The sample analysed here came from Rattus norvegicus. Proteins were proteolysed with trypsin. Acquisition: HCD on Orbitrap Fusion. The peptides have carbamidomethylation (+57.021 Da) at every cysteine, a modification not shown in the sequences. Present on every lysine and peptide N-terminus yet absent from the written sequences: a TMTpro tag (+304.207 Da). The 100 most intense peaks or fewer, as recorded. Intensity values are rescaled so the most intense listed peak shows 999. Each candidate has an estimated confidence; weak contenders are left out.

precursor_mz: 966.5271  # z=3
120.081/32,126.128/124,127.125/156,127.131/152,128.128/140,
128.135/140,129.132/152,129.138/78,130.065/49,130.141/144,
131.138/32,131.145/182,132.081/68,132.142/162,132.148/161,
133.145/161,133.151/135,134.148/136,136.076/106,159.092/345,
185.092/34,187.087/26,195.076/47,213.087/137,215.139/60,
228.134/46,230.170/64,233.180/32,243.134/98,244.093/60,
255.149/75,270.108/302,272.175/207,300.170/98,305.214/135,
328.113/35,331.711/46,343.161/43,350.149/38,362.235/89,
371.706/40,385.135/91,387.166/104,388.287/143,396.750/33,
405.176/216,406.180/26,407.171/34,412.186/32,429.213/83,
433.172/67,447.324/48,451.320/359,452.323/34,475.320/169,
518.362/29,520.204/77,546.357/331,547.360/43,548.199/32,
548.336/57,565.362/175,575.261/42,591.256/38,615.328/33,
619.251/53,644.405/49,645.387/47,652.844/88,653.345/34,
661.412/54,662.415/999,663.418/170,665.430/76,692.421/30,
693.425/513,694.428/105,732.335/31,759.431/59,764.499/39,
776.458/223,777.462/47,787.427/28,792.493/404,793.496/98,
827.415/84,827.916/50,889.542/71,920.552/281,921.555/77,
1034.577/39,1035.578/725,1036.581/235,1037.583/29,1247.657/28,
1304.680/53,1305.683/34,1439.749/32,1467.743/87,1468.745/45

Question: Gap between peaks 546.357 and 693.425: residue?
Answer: The gap amounts to 147.068; the matching residue is phenylalanine (F) at residue mass 147.068.

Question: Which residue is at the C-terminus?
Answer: The residue is lysine (K).

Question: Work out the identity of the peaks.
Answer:
662.415,y3
1035.578,b7
693.425,b4
792.493,b5
451.320,y1
159.092,W immonium
546.357,b3
270.108,internal PDG
920.552,b6
1036.581,b7 iso1
776.458,y4
272.175,internal WI-CO
131.145,reporter ion
565.362,y2
663.418,y3 iso1
475.320,b2
132.142,reporter ion
132.148,reporter ion
133.145,reporter ion
127.125,reporter ion
127.131,reporter ion
129.132,reporter ion
130.141,reporter ion
128.135,reporter ion
128.128,reporter ion
213.087,internal DP
134.148,reporter ion
305.214,cleaved tag
133.151,reporter ion
126.128,reporter ion
136.076,Y immonium
694.428,b4 iso1
793.496,b5 iso1
300.170,internal WI
243.134,internal IE
385.135,internal DPDG
362.235,b1
1467.743,b11
429.213,internal WIE
129.138,reporter ion
921.555,b6 iso1
665.430,a4
889.542,y5
433.172,internal PDGY
215.139,internal IE-CO
244.093,internal QD
759.431,y4-NH3
548.336,y2-NH3
619.251,internal PDGYW
1304.680,b10
644.405,y3-H2O
447.324,a2
777.462,y4 iso1
645.387,y3-NH3
228.134,internal VQ
331.711,y3²⁺
1468.745,b11 iso1
547.360,b3 iso1
343.161,internal VQD
764.499,a5
350.149,internal YW
328.113,internal DPD
452.323,y1 iso1
407.171,internal GYW
185.092,internal DP-CO
1305.683,b10 iso1
131.138,reporter ion
1439.749,a11
120.081,F immonium
732.335,internal PDGYWI
1037.583,b7 iso2
518.362,a3
1247.657,b9

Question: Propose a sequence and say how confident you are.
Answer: GLAFVQDPDGYWIEILNPNK
Probability: 0.99
Next best: none in contention

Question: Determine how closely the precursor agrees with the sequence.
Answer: -0.9 ppm, based on a calculated m/z of 966.5280.

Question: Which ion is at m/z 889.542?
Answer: The peak at m/z 889.542 belongs to y5, i.e. the last 5 residues (LNPNK), charge 1+.